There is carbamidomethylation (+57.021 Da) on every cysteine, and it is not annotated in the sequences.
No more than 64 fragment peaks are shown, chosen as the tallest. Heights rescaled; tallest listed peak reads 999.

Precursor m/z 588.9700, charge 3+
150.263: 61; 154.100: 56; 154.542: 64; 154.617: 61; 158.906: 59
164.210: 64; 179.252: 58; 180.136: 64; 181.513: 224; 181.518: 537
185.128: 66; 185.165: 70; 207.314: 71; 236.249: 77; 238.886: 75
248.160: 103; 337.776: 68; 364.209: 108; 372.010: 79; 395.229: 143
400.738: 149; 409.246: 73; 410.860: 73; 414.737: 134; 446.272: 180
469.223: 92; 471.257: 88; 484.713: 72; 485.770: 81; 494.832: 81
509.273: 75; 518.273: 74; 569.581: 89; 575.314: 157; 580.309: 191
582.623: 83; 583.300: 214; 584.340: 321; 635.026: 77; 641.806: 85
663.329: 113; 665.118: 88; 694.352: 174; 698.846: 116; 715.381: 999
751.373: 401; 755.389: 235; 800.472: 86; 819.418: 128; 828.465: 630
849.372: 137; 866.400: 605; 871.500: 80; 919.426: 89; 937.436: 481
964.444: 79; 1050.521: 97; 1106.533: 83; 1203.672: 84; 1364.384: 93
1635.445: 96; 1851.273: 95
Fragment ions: 185.128 internal LA | 248.160 y(2) | 395.229 y(3) | 414.737 b(8)^2 | 469.223 y(9)^2 | 471.257 b(5) | 580.309 y(5) | 583.300 prec-NH3^3 | 584.340 b(6) | 694.352 y(6) | 715.381 b(7) | 751.373 y(7) | 800.472 a(8) | 828.465 b(8) | 849.372 y(8)-NH3 | 866.400 y(8) | 919.426 y(9)-H2O | 937.436 y(9) | 1050.521 y(10)
Potential peptides:
#1 AGDKVLMLADGNGQFTK (99%)
Modified residues: none
Molecular formula: C76H125N21O25S
Monoisotopic mass: 1763.8876 Da
Bonds covered: 10 of 16
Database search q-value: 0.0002
Protein: Glutaredoxin-dependent peroxiredoxin (CHLRE_01g014350v5, A8HPG8)
Taxon: Chlamydomonas reinhardtii

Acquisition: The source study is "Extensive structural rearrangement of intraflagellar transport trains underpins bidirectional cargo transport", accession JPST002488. The sample is from Chlamydomonas reinhardtii. Sample conditions: strain: CC-4422 (dhc1b-3, mt+); genotype: dhc1b-3 temperature-sensitive dynein-2 heavy chain mutant; material: cilia; treatment: 34 °C for 10 hours, in situ DSSO cross-linking; medium: Tris-acetate-phosphate (TAP); extract: DSSO cross-linked peptides, size exclusion chromatography fraction; fraction: SEC C4. The sample was digested using trypsin. Note that the instrument was Orbitrap Eclipse.